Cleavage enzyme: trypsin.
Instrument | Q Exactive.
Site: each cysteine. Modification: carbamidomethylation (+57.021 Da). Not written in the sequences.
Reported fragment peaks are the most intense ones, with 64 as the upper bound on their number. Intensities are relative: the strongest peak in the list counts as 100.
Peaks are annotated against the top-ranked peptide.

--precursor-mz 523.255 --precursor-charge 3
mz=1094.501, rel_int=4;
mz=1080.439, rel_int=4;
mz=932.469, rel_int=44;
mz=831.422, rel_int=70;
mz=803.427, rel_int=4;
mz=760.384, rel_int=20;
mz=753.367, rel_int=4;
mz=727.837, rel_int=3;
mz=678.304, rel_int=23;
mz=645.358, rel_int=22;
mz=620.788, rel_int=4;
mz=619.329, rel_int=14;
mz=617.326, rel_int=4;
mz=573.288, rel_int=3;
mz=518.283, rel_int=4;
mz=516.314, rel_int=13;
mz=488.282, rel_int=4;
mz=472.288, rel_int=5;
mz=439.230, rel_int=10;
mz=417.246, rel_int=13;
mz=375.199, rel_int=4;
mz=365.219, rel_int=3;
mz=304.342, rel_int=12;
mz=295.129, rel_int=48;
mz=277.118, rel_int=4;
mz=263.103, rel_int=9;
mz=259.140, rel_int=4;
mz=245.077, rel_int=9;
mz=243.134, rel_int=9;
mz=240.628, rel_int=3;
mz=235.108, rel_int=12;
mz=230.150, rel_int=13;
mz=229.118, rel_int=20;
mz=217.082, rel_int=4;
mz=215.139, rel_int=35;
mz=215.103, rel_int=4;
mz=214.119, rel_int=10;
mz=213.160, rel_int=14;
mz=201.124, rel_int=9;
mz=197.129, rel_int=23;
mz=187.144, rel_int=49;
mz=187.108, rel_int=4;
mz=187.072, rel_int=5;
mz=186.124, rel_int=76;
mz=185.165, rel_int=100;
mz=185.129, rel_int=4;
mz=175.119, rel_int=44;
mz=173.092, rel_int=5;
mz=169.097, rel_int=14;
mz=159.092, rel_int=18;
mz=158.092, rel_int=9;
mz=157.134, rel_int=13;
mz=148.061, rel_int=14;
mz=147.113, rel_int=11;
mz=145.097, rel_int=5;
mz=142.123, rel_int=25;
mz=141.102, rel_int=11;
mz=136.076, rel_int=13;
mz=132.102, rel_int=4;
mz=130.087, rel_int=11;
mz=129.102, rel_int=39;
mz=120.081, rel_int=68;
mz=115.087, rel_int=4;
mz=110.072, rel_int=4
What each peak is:
175.12,y1
439.23,y3
753.37,y5
620.79,y9++
678.30,y10++
727.84,y11++
213.16,b2
158.09,y1-NH3
259.14,y2-NH3
1094.50,y8-NH3
185.17,a2
136.08,Y immonium
159.09,W immonium
Sequence: LVDESDRQWYTR 99%
Elemental formula: C68H102N20O23
Intensity explained: 23%
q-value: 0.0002
Order not fixed by the main ion series: E4-R7, Q8-W9, Y10-T11